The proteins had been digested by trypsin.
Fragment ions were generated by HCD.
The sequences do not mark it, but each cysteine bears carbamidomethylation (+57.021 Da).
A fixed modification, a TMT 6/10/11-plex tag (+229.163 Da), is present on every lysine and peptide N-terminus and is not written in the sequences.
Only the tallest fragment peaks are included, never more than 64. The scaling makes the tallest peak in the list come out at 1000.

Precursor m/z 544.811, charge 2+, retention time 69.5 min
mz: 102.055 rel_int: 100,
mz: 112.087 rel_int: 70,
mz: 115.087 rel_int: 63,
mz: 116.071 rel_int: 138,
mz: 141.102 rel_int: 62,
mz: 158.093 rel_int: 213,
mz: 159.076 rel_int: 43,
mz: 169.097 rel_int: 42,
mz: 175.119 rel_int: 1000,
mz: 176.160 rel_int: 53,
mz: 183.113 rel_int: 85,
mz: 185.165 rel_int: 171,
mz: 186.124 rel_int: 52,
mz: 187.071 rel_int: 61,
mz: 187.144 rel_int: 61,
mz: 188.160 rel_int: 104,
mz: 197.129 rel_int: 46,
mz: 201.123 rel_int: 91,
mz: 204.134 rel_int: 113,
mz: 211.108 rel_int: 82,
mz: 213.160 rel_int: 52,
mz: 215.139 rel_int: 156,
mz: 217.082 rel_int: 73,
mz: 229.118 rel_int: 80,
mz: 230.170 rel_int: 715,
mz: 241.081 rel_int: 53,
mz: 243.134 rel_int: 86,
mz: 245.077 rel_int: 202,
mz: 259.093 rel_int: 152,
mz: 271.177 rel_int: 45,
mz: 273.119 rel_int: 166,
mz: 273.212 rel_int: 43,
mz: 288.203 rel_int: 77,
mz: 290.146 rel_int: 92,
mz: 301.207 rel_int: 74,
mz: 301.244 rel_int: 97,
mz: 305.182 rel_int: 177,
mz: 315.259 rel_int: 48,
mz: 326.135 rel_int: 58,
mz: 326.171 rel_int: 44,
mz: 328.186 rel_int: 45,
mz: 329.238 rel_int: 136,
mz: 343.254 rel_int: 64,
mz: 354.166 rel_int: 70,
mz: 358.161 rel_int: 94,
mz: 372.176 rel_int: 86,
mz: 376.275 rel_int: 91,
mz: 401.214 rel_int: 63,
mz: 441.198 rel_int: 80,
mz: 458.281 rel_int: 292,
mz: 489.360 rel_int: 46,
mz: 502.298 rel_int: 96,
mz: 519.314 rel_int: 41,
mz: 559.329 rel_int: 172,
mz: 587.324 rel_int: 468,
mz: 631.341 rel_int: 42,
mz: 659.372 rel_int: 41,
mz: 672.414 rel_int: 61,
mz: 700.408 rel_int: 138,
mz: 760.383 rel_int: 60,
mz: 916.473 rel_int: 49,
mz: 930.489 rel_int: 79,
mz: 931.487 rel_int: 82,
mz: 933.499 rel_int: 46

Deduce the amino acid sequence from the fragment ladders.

The precursor sits at m/z 544.811 with charge 2+, so the neutral mass is 1087.607 Da.

y series, C-terminal end first, starting from the mass of water plus a proton (19.018):
y1 175.119: +156.101 = R
y2 290.146: +115.027 = D
y4 502.298: +212.152 = tentatively L/I + V, order unknown
y5 631.341: +129.043 = E
y6 760.383: +129.042 = E
Subtract the last y ion from the whole peptide (MH+): 328.23 = V with the terminal +229.16

In the b series, reading runs from the N-terminus and begins at a proton (1.007):
b1 329.238: +328.231 = V with the terminal +229.16
b2 458.281: +129.043 = E
b3 587.324: +129.043 = E
b4 700.408: +113.084 = L/I
Mass difference, last b ion to MH+ minus H2O: 370.20 = a stretch of undetermined residues

Given the precursor mass, the b ion at 700.408 and the y ion at 290.146 break bonds that are 99.07 apart: V

For the matched peptide, VEELVDR, the calculated mass is 1087.608 Da. Caveat: nothing in these steps tells L from I.

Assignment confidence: confident
Matched peaks:
mz,ion
175.119,y(1)
290.146,y(2)
502.298,y(4)
631.341,y(5)
760.383,y(6)
329.238,b(1)
458.281,b(2)
587.324,b(3)
700.408,b(4)
158.093,y(1)-NH3
273.119,y(2)-NH3
301.244,a(1)
559.329,a(3)
672.414,a(4)
185.165,int(LV-CO)
213.160,int(LV)
215.139,int(EL-CO)
241.081,int(EE-H2O)
243.134,int(EL)
259.093,int(EE)
328.186,int(LVD)
354.166,int(EEL-H2O)
372.176,int(EEL)
102.055,imm E
112.087,imm R-NH3
230.170,whole tag